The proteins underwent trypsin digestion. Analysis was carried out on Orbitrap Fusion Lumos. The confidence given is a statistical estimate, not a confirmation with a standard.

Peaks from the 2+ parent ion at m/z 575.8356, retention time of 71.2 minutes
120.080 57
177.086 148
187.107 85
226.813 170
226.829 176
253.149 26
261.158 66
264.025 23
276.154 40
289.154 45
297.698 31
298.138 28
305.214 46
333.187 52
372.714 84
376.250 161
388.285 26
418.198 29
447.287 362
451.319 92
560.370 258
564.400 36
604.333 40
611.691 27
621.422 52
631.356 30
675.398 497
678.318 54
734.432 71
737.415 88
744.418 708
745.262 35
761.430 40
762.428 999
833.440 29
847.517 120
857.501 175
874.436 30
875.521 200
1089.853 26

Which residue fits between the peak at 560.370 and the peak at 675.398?
The distance between the peaks is 115.028, which fits the residue mass of aspartate (D), 115.027.

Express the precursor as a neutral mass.
The expression (m/z − 1.00728) × 2 evaluates to 1149.657 Da.

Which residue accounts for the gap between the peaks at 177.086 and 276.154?
Gap 99.068: valine (V), residue mass 99.068.

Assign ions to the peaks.
y2 +SA at 177.086, y3 +V at 276.154, b1 +[TMTpro]-A at 376.250, b2 +A at 447.287, b3 +I at 560.370, b4 +D at 675.398, b5 +S at 762.428, b5-H2O at 744.418, b6-H2O at 857.501, a5 at 734.432, internal VS at 187.107, whole tag at 305.214

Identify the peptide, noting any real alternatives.
1. [TMTpro]-AAIDSIVSA 0.99